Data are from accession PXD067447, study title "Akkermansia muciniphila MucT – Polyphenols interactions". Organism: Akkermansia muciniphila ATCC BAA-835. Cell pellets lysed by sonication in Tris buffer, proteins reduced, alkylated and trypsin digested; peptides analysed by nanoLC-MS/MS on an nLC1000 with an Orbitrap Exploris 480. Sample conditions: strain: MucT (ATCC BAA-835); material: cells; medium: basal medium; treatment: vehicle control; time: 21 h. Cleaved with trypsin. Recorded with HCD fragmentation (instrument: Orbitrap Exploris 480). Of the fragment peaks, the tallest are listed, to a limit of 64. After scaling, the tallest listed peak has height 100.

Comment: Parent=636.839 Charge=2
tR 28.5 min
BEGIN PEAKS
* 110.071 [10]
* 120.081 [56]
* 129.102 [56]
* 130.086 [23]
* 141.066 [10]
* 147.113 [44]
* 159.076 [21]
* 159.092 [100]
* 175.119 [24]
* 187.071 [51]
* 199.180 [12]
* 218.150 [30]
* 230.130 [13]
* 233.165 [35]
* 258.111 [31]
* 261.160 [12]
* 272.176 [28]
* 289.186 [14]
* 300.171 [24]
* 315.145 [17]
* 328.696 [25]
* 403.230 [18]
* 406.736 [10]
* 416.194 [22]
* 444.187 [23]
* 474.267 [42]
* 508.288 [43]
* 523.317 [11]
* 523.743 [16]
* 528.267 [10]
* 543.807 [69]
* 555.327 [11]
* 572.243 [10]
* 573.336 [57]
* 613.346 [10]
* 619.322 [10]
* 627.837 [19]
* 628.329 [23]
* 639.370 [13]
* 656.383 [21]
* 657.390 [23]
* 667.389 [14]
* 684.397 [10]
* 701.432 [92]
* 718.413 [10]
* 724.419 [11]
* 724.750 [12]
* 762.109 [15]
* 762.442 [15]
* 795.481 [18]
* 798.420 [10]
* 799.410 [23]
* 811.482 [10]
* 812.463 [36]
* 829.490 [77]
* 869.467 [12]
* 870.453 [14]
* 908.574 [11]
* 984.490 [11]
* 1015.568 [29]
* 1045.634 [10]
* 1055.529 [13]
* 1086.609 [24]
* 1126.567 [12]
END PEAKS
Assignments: y_1 at 147.11 | y_2 at 218.15 | y_3 at 289.19 | y_4 at 403.23 | y_5 at 474.27 | y_6 at 573.34 | y_7 at 701.43 | y_8 at 829.49 | y_9 at 1015.57 | y_9++ at 508.29 | y_10 at 1086.61 | y_10++ at 543.81 | b_2 at 187.07 | b_3 at 258.11 | b_4 at 444.19 | b_5 at 572.24 | b_7 at 799.41 | b_8 at 870.45 | b_9 at 984.49 | b_10 at 1055.53 | b_10++ at 528.27 | b_11 at 1126.57 | y_1-H2O at 129.10 | y_1-NH3 at 130.09 | y_8-NH3 at 812.46 | y_8-NH3++ at 406.74 | a_2 at 159.08 | a_4 at 416.19 | precursor-H2O++ at 627.84 | precursor-NH3++ at 628.33 | internal-WQ at 315.15 | imm(W) at 159.09
Ranked matches:
* GEAWQKVANAAK (near certain)
Mods: none | Molecular formula: C56H89N17O17 | Calculated mass: 1271.6622 Da | Intensity explained: 67% | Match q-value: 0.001 | Species: Akkermansia muciniphila | Neutral mass: 1271.663 Da | Residues the ladder does not order: G1-E2